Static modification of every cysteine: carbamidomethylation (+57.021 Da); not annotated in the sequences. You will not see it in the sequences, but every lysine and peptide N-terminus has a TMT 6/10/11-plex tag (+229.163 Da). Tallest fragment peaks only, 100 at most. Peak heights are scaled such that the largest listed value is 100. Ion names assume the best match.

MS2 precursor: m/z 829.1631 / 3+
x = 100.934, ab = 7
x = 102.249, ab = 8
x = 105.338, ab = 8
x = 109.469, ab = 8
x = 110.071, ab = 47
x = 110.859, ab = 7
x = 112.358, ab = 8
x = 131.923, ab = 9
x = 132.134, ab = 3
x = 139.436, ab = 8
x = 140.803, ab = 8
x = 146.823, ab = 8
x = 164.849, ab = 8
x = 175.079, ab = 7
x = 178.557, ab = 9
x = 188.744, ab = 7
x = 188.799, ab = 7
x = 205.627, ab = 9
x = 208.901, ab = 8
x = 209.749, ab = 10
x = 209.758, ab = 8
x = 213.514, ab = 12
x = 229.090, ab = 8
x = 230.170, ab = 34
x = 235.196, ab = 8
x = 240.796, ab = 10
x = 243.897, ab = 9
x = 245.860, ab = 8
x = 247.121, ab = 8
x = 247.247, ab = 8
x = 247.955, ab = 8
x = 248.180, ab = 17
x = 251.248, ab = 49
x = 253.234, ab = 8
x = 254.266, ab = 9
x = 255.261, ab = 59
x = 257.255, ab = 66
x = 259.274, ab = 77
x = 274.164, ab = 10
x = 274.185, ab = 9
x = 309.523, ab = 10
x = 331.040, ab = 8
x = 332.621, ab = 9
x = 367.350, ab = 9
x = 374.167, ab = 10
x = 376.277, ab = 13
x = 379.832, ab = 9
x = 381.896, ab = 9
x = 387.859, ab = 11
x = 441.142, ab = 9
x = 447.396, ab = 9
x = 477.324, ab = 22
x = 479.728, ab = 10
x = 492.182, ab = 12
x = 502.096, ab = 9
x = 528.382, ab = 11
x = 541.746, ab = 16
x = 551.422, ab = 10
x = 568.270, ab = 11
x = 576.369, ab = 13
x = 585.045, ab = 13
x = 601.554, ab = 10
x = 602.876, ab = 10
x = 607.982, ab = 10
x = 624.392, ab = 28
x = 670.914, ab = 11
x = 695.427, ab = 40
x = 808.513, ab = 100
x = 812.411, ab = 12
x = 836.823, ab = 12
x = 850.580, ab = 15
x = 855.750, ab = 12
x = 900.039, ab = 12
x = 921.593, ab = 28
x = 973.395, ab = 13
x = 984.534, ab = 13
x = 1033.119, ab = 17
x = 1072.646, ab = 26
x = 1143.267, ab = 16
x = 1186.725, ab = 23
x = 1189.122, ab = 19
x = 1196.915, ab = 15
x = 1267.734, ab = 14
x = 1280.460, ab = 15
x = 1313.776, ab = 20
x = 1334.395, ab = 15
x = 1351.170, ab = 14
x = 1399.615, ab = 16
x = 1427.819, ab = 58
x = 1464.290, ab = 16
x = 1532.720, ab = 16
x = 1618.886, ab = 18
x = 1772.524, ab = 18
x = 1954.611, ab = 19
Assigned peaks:
* 376.277 = y1 +K
* 477.324 = y2 +T
* 624.392 = y3 +F
* 695.427 = y4 +A
* 808.513 = y5 +L
* 921.593 = y6 +I
* 1072.646 = b5
* 1313.776 = b7 +LQ
* 1427.819 = b8 +N
* 110.071 = immonium H
* 230.170 = cleaved tag
Leading candidate: KNIEELQNHILAFTK
Confidence: 0.99
Other contenders: none
PTMs: only the fixed ones
Precursor mass error: +0.1 ppm
Bonds covered: 9 of 14
Neutral mass: 2484.467 Da
Stretches of unproven order: K1-E5, L6-Q7

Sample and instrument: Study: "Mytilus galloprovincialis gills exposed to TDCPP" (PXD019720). The material is from Mytilus galloprovincialis. Proteolytic enzyme: trypsin. Instrument of acquisition: LTQ Orbitrap Elite.